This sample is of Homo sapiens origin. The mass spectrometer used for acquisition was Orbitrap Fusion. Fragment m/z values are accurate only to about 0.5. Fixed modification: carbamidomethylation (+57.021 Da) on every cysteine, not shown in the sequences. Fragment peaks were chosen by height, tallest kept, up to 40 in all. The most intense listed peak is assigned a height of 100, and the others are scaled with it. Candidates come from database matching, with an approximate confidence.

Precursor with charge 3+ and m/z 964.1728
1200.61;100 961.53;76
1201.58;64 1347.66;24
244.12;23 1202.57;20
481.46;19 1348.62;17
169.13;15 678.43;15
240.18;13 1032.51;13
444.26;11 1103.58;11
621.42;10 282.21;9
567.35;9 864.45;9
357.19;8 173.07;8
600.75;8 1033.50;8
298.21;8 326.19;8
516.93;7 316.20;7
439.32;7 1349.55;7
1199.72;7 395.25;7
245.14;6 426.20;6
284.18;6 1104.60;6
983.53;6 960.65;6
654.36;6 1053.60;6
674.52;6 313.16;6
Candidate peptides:
1. DGALSPVELQSLFSVFPAAPWGPELPR[Label:13C(6)15N(4)] [firm, 99%]
PTMs: a heavy SILAC label on R27
Calculated mass: 2889.4940 Da
Intensity explained: 76%
Bonds covered: 14 of 26
Protein: Mitochondrial Rho GTPase 2 (RHOT2, Q8IXI1)
Organism: Homo sapiens
Measured neutral mass: 2889.497 Da
Residues the ladder does not order: D1-G2, P6-V15, P23-E24, P26-R27
Explained peaks: {"173.07": "b2", "244.12": "b3", "282.21": "y2", "357.19": "b4", "395.25": "y3", "426.20": "b5-H2O", "444.26": "b5", "481.46": "y8++", "516.93": "y9++", "600.75": "y11++", "621.42": "y5", "674.52": "y12++", "678.43": "y6", "864.45": "y7", "961.53": "y8", "1032.51": "y9", "1033.50": "y9 isotope", "1103.58": "y10", "1104.60": "y10 isotope", "1200.61": "y11", "1201.58": "y11 isotope", "1347.66": "y12", "1348.62": "y12 isotope"}